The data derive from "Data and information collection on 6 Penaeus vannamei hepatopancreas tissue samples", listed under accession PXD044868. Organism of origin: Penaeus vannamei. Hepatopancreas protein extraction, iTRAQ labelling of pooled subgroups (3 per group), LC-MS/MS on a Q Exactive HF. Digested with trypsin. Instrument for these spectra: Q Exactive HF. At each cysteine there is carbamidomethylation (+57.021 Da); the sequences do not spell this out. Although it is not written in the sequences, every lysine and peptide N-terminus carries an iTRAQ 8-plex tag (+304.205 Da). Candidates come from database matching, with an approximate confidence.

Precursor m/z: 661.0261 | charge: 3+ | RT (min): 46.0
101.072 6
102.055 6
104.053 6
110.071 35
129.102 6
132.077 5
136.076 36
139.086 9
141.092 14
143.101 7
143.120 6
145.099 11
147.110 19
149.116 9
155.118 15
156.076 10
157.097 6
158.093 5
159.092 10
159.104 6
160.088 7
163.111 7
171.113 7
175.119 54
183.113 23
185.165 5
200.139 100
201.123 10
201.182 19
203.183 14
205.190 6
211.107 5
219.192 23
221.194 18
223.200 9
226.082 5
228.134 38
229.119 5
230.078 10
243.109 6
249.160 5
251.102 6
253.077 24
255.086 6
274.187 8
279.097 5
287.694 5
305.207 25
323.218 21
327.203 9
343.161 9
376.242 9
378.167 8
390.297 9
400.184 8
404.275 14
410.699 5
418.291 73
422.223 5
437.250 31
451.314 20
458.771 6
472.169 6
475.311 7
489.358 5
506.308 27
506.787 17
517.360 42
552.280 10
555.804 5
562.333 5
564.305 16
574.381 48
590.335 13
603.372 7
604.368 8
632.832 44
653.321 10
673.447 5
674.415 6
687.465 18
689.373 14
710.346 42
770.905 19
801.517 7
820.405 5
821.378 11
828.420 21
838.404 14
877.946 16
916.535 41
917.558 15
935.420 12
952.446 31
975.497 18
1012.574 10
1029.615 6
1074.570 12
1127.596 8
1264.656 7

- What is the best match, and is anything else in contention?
  LVGLNDLNQGTDYVR
How sure: near certain

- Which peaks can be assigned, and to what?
  175.119 = y1 | 274.187 = y2 | 437.250 = y3 | 552.280 = y4 | 653.321 = y5 | 710.346 = y6 | 838.404 = y7 | 952.446 = y8 | 418.291 = b1 | 517.360 = b2 | 574.381 = b3 | 687.465 = b4 | 801.517 = b5 | 916.535 = b6 | 1029.615 = b7 | 158.093 = y1-NH3 | 820.405 = y7-H2O | 821.378 = y7-NH3 | 410.699 = y7-H2O++ | 935.420 = y8-NH3 | 390.297 = a1 | 343.161 = int(LND) | 378.167 = int(DYV) | 400.184 = int(GLND) | 101.072 = imm Q | 136.076 = imm Y

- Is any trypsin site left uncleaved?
  It has none.

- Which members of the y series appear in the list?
  y1, y2, y3, y4, y5, y6, y7 and y8.

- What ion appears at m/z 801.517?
  m/z 801.517, ion b5, the first 5 residues (LVGLN), charge 1+.

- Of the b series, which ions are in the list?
  b1, b2, b3, b4, b5, b6 and b7.